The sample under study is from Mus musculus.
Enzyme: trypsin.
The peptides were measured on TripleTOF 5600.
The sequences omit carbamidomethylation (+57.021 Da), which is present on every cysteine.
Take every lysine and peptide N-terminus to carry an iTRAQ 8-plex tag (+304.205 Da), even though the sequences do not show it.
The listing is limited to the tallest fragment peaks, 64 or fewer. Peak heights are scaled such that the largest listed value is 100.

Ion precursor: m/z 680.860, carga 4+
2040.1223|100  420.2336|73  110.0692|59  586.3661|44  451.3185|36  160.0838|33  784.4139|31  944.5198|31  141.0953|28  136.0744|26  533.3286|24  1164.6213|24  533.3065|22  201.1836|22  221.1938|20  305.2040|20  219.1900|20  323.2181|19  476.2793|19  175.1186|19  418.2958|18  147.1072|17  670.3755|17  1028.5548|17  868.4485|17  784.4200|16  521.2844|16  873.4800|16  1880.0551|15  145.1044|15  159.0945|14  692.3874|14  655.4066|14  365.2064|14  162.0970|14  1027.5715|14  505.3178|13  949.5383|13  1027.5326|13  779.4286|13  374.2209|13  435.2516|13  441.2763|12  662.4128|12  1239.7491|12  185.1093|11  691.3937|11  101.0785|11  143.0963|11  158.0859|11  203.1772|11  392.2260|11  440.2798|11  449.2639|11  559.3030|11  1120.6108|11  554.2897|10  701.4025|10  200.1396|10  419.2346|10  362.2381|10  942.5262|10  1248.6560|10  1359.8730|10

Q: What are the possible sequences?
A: DIHNIYGLYVHM[Oxidation]ATADGLIQR
Est. probability: 0.99

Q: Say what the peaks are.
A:
420.2336 b1
110.0692 immonium H
586.3661 y5
944.5198 y9
136.0744 immonium Y
533.3286 b2
1164.6213 y11-CH4SO
175.1186 y1
670.3755 b3
784.4200 b4
873.4800 y8
449.2639 b5^2+
559.3030 b7^2+
554.2897 y15^3+
701.4025 y6

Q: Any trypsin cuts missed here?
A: None were missed.

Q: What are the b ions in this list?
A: b1, b2, b3, b4, b5 and b7.

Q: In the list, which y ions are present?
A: y1, y5, y6, y8, y9 and y15.